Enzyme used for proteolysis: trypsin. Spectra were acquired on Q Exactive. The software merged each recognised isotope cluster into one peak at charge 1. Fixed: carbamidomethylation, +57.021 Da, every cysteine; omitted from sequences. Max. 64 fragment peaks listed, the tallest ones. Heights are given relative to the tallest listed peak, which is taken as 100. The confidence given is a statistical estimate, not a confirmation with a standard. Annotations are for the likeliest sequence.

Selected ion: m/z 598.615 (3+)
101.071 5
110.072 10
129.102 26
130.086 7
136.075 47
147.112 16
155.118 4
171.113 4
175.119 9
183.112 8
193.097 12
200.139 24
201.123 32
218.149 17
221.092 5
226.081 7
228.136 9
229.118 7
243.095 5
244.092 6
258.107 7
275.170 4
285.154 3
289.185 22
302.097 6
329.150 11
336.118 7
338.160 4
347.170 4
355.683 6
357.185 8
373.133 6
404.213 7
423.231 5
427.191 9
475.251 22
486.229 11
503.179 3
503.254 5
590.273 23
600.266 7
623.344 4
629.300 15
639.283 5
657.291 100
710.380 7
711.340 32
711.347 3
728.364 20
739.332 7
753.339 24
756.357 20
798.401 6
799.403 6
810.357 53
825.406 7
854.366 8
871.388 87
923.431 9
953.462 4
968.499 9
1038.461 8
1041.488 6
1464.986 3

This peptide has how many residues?
Number of residues: 17.

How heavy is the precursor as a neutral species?
1792.823 Da, the result of (m/z minus 1.00728) times 3.

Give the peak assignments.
[(129.102, "y1-H2O"), (130.086, "y1-NH3"), (136.075, "imm. Y"), (147.112, "y1"), (171.113, "LG internal"), (193.097, "GY-CO internal"), (200.139, "y2-H2O"), (201.123, "y2-NH3"), (218.149, "y2"), (221.092, "GY internal"), (226.081, "EN-H2O internal"), (229.118, "DL internal"), (244.092, "EN internal"), (258.107, "ADA internal"), (289.185, "y3"), (302.097, "DAD internal"), (329.150, "b6²⁺"), (336.118, "GYD internal"), (357.185, "b3"), (373.133, "EEN internal"), (404.213, "y4"), (427.191, "b8-H2O²⁺"), (475.251, "y5"), (486.229, "b4"), (590.273, "y6"), (600.266, "b5"), (629.300, "a6"), (639.283, "b6-H2O"), (657.291, "b6"), (728.364, "a7"), (739.332, "b7-NH3"), (753.339, "y7"), (756.357, "b7"), (810.357, "y8"), (854.366, "b8-NH3"), (871.388, "b8"), (923.431, "y9"), (1038.461, "y10"), (1041.488, "b10")]

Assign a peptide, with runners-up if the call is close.
RAEENGVDLGYDADAAK - 0.99